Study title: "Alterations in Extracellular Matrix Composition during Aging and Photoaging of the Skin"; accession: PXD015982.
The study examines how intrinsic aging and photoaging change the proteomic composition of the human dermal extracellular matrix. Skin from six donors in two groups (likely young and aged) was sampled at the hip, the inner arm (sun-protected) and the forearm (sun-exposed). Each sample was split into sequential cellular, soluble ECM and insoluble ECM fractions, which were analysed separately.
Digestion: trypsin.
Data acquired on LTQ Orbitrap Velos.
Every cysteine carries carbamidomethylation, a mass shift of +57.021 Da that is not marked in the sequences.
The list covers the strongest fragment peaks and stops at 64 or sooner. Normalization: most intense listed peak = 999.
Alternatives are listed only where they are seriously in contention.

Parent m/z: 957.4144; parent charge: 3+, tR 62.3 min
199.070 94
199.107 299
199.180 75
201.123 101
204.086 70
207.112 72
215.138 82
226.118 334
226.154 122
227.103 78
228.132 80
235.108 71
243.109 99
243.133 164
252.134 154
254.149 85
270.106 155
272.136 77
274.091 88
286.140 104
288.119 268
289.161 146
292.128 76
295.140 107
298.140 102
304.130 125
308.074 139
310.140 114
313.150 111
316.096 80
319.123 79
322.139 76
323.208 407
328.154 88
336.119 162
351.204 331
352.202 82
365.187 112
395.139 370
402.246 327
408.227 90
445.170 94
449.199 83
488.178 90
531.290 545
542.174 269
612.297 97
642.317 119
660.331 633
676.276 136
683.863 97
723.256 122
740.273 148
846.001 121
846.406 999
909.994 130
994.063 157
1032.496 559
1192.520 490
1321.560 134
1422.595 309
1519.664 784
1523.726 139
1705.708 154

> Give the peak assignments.
ion	m/z
y2 +NR	289.161
y3 +I	402.246
y4 +E	531.290
y5 +E	660.331
y6 +W	846.406
y7 +W	1032.496
y8 +C	1192.520
y9 +E	1321.560
y10 +T	1422.595
y11 +P	1519.664
y13 +GE	1705.708
b2 +YA	235.108
b3 +C	395.139
b4 +M[Oxidation]	542.174
b6 +PT	740.273
y2-NH3	272.136
y5-H2O	642.317
b6-CH4SO	676.276
a2	207.112
int PT	199.107
int SL	201.123
int EI-CO	215.138
int PQ	226.118
int EP	227.103
int IN	228.132
int EI	243.133
int PQS-H2O	295.140
int CM[Oxidation]	308.074
int PQS	313.150
int WEE	445.170
int PTEC	488.178
int PQSLGE	612.297

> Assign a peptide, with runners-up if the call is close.
YACM[Oxidation]PTPQSLGEPTECWWEEINR [fairly confident, 95%]

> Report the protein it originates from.
Dermatopontin (DPT, Q07507), residues 75 to 97.